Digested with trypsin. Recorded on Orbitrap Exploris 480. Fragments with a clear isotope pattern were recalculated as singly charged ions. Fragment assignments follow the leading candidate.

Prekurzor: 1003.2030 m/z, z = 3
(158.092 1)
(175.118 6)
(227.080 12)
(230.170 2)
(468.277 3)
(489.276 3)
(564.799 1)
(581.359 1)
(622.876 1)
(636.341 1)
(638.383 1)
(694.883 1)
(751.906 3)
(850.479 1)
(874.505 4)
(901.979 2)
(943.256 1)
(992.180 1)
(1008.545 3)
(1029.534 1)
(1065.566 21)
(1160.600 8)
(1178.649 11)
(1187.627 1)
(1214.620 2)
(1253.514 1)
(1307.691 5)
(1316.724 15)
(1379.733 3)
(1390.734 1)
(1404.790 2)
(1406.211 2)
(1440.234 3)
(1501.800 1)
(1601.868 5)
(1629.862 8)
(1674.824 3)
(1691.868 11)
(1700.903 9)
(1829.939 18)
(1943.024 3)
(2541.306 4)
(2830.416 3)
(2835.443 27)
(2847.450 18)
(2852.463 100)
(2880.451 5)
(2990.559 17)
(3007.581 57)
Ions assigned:
y1 +R: 175.12
y5: 489.28
y6 +F: 636.34
y8 +TL: 850.48
y10 +GT: 1008.55
y11 +G: 1065.57
y12 +L: 1178.65
y13 +E: 1307.69
y17: 1691.87
b1 +[TMTpro]-Y: 468.28
b2 +L: 581.36
b3 +G: 638.38
b9: 1316.72
b11 +AN: 1501.80
b12 +Q: 1629.86
b13 +A: 1700.90
b14 +E: 1829.94
b15 +L: 1943.02
y1-NH3: 158.09
b5-NH3: 874.51
a12: 1601.87
precursor: 3007.58
Putative peptide: [TMTpro]-YLGPRPVNDANQAELGGTTLFSAGVR (99%)
Mods: a TMTpro tag on the N-terminus; Elemental formula: C126[13C]7H212N36[15N]2O41; Monoisotopic mass: 3006.5848 Da; Matched intensity: 46%; Backbone bonds with an ion: 14 of 25; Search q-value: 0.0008; Specificity: one end was not made by the enzyme; Residues whose order the peaks leave open: P4-D9, A10-N11, G17-T18, T19-L20, S22-V25